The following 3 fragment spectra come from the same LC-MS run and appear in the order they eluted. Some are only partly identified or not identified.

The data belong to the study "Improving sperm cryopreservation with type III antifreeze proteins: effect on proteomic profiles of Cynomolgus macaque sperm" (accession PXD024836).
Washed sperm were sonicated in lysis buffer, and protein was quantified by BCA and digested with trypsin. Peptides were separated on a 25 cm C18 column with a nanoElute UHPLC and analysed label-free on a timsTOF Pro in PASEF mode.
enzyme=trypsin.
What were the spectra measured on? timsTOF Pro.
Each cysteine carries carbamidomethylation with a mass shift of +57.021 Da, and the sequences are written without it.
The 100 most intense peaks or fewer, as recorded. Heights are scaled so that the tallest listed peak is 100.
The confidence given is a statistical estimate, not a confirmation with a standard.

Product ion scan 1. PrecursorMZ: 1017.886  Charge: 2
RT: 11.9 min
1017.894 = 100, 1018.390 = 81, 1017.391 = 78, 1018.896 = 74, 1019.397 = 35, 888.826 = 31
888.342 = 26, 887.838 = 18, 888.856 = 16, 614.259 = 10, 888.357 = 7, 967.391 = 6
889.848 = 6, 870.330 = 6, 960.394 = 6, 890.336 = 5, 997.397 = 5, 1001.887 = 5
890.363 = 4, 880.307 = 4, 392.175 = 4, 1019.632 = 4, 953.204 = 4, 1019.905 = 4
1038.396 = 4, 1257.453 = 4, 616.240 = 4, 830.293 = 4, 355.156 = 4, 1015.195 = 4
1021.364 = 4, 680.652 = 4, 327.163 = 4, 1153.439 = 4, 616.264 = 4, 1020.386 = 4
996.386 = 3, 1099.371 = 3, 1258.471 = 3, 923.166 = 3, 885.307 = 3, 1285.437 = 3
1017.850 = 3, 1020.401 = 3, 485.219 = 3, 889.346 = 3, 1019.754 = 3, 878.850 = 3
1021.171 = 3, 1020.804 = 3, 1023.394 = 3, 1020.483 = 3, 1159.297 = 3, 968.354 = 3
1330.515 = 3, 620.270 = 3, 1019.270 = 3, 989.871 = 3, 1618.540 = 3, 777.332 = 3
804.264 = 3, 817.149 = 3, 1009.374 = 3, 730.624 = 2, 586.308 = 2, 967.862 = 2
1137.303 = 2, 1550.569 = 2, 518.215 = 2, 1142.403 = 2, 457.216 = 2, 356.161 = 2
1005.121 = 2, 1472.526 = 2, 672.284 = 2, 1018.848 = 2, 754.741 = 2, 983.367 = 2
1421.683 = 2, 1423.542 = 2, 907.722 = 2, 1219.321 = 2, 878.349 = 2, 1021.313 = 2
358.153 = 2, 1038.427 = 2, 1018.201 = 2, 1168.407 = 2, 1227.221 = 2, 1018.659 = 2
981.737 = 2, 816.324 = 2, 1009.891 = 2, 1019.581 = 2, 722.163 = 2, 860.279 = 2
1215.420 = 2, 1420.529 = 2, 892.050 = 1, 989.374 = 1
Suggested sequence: unknown

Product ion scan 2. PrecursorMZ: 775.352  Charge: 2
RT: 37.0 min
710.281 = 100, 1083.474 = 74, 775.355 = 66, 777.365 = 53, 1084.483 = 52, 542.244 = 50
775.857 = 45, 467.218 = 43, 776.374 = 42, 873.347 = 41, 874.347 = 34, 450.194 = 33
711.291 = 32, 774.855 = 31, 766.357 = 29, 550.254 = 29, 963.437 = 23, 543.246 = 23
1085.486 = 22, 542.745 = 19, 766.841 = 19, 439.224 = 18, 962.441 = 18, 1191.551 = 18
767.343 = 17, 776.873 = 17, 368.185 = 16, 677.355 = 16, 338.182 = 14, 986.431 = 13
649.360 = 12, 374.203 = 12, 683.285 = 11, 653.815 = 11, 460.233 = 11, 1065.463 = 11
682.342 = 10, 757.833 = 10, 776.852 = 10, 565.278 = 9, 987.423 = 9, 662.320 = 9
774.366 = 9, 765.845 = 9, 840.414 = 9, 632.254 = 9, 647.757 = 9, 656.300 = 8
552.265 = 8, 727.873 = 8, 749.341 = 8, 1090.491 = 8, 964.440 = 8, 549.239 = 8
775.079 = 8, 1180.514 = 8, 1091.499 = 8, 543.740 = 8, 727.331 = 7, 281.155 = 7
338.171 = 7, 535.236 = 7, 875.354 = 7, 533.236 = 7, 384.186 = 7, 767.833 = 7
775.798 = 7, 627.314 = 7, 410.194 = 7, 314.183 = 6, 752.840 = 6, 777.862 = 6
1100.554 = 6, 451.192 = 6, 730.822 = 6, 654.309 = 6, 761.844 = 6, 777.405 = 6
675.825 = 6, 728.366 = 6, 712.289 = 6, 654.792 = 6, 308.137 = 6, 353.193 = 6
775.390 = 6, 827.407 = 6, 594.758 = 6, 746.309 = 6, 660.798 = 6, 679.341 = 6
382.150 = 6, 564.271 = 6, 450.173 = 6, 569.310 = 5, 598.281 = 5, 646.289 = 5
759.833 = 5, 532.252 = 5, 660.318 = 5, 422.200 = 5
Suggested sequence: NALAN(-nh3)PLYCPDYR, fair; alternatively N(-nh3)ALANPLYCPDYR, speculative
The peaks do not settle the modification site.
Peak annotations under the best match: y5 = 710.281, y8 = 1083.474, p(2+) = 775.355, y8 13C = 1084.483, y8(2+) = 542.244, p(2+) 13C = 775.857, b5 = 467.218, y6 = 873.347, y6 13C = 874.347, b5-17 = 450.194, y5 13C = 711.291, p-18(2+) = 766.357, y4 = 550.254, y8(2+) 13C2 = 543.246, y8 13C2 = 1085.486, y8(2+) 13C = 542.745, p-17(2+) = 766.841, a5 = 439.224, p-17(2+) 13C = 767.343, b7 = 677.355, y2 = 338.182, y7 = 986.431, a7 = 649.360, internal PLY = 374.203, y8-18 = 1065.463, b8 = 840.414, y9 = 1180.514, b3-18 = 281.155, y6 13C2 = 875.354, y4-17 = 533.236, y5 13C2 = 712.289, internal PLYCPD = 746.309, b6 = 564.271, y4-18 = 532.252, b7-17 = 660.318

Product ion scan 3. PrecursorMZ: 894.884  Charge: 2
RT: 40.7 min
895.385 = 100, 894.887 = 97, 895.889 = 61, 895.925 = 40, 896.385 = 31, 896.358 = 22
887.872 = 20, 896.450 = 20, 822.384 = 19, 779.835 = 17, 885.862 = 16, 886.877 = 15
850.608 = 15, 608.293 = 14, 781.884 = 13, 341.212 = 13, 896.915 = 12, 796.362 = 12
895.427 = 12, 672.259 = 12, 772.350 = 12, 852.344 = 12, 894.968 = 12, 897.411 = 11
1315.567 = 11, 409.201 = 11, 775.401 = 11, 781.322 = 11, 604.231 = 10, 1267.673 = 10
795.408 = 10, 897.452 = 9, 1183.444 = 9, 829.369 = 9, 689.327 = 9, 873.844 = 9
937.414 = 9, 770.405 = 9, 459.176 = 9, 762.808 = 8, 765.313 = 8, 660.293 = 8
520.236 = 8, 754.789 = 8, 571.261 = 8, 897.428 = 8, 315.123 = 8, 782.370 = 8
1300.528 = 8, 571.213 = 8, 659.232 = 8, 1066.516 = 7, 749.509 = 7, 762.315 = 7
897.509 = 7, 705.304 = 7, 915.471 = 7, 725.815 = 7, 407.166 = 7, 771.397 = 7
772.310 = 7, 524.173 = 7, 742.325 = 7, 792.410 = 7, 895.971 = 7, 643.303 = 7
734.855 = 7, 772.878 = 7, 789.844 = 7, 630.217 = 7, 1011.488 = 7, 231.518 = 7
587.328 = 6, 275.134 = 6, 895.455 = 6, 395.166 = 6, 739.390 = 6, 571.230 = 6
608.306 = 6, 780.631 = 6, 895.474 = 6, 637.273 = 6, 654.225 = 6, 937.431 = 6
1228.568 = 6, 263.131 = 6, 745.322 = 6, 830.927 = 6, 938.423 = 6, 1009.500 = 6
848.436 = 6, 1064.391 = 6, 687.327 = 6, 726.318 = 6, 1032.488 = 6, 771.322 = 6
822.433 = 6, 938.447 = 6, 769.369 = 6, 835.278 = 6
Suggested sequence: MVN(deam)QNTYDDVAQDFK, fair; alternatively MVNQ(deam)NTYDDVAQDFK, speculative
The peaks do not settle the modification site.
Peak annotations under the best match: p(2+) 13C = 895.385, p(2+) = 894.887, y7 = 822.384, y13(2+) = 779.835, b6-17 = 672.259, b7 = 852.344, y11 = 1315.567, y3 = 409.201, y14(2+) = 829.369, y4-17 = 520.236, b5-17 = 571.213, y5 = 608.306, y8 = 937.431, b9-18 = 1064.391, y13-17(2+) = 771.322